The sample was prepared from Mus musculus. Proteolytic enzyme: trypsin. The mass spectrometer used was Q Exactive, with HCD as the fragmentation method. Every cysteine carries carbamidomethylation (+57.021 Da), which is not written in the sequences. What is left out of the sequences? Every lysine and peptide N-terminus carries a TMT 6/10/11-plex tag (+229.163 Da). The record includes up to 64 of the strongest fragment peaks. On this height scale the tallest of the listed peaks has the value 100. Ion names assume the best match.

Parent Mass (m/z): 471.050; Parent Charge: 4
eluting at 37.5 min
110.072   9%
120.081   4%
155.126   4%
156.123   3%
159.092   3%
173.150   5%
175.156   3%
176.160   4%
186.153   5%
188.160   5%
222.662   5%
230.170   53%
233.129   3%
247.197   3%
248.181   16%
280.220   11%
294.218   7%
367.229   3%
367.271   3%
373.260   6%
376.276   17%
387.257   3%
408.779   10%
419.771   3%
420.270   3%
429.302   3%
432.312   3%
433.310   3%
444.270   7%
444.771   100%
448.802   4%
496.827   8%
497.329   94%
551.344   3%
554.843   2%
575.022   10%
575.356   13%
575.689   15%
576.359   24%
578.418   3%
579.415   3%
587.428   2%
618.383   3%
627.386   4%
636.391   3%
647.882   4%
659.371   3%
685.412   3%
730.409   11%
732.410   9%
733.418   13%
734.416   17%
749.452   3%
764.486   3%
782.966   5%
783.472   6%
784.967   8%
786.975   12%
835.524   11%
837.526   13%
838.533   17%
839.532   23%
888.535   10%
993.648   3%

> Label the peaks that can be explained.
b3^2 444.771
y4^2 497.329
cleaved tag 230.170
y1 376.276
b3 888.535
b1^2 294.218
y6^2 647.882
y3^2 448.802
b2^2 387.257
y2^2 367.271
int PYK 618.383
Imm-W 159.092
y4 993.648
b1 587.428
y5^2 554.843

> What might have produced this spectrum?
KWDPYKK [99%]